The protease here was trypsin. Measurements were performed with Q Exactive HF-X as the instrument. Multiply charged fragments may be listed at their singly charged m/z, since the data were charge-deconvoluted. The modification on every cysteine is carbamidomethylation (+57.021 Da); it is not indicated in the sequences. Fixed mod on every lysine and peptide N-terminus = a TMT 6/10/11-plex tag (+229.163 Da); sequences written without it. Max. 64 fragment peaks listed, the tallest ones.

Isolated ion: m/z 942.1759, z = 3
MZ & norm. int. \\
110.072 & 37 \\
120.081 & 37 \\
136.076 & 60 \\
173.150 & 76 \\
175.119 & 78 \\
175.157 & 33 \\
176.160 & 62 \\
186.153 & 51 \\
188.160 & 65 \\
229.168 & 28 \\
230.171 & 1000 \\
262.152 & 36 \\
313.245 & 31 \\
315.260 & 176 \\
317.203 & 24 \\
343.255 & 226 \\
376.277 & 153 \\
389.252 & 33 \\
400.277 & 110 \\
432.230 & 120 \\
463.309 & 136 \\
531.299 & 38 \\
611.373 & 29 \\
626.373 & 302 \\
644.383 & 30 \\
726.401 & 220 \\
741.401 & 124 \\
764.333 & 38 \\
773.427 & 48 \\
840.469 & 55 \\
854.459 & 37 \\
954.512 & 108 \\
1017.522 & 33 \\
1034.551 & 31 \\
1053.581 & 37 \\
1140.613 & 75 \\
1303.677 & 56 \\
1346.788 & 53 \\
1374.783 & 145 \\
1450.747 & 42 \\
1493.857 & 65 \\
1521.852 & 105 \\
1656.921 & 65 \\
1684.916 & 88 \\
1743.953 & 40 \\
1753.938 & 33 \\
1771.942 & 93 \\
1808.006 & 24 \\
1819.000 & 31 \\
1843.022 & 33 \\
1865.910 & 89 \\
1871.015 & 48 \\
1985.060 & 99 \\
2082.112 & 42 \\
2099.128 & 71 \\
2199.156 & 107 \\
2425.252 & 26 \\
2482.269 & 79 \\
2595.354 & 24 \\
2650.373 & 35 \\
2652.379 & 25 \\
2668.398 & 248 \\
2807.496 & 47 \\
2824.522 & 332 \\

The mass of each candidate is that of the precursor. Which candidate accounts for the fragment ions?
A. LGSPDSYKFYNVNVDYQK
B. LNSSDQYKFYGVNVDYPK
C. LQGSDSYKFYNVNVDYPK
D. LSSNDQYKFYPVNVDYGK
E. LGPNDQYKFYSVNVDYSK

E fits best.

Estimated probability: 0.99
Peak annotations: 376.277 [y1] | 463.309 [y2] | 626.373 [y3] | 741.401 [y4] | 840.469 [y5] | 954.512 [y6] | 1053.581 [y7] | 1140.613 [y8] | 1303.677 [y9] | 1450.747 [y10] | 1808.006 [y11] | 2099.128 [y13] | 2425.252 [y16] | 2482.269 [y17] | 343.255 [b1] | 400.277 [b2] | 611.373 [b4] | 726.401 [b5] | 854.459 [b6] | 1017.522 [b7] | 1374.783 [b8] | 1521.852 [b9] | 1684.916 [b10] | 1771.942 [b11] | 1871.015 [b12] | 1985.060 [b13] | 2199.156 [b15] | 2082.112 [y13-NH3] | 1753.938 [b11-H2O] | 315.260 [a1] | 1346.788 [a8] | 1493.857 [a9] | 1656.921 [a10] | 1743.953 [a11] | 1843.022 [a12] | 2824.522 [prec] | 120.081 [immonium F] | 136.076 [immonium Y] | 230.171 [whole tag]